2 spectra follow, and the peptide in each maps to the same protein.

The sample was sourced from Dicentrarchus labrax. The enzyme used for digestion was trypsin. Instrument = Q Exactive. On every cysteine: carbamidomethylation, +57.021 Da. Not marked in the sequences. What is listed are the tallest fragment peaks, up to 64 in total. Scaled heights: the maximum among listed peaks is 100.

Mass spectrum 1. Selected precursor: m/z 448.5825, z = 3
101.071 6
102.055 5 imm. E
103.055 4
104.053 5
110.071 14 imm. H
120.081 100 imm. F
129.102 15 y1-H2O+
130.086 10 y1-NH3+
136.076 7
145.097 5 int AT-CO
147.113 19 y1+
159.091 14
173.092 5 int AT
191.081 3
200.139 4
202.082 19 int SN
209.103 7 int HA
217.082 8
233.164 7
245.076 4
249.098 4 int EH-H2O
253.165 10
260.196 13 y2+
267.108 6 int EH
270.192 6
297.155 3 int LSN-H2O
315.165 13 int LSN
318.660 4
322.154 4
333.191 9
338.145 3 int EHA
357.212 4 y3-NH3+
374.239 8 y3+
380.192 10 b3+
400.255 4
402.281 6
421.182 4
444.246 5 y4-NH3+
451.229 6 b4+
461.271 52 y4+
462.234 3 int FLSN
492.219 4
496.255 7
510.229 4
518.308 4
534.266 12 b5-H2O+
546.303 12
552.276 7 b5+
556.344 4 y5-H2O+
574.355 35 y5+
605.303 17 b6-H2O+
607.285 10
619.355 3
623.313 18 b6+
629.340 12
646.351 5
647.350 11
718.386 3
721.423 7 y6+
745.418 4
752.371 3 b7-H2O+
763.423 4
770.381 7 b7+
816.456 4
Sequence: LEHATAFLSNLK [0.99]
Likely co-fragmented peptide: DELTAAVEDVRK, charge 3, m/z 449.24; its peaks: b2+ = 245.076 | y3+ = 402.281 | y5+ = 646.351 | y6+ = 745.418 | y7+ = 816.456

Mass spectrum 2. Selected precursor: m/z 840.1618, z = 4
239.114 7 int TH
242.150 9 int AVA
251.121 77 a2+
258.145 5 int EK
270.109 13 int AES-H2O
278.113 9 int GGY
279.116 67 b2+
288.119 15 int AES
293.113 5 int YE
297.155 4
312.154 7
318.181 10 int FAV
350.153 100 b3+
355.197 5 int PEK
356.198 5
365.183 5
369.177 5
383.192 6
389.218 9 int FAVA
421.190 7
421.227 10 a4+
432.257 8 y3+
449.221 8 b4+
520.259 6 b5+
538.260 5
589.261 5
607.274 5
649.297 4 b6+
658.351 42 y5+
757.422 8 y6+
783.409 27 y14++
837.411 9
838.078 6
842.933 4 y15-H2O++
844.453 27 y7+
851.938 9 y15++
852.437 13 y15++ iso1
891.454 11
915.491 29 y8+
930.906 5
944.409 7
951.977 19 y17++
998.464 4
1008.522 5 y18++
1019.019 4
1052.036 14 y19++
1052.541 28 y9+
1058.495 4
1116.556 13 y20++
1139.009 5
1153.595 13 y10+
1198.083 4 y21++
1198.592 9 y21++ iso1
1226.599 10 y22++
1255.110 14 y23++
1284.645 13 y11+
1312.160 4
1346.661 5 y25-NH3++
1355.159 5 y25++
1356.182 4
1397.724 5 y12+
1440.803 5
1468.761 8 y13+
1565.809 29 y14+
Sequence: MFAVAESLGGYESLAEHPAIMTHASVPEKER [0.99]

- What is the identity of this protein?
  Cystathionine gamma-lyase (cth, A0A8C4GTD9).

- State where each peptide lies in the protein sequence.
  LEHATAFLSNLK (340-351), MFAVAESLGGYESLAEHPAIMTHASVPEKER (352-382).

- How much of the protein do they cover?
  In residues: 43 of 441, or 10%.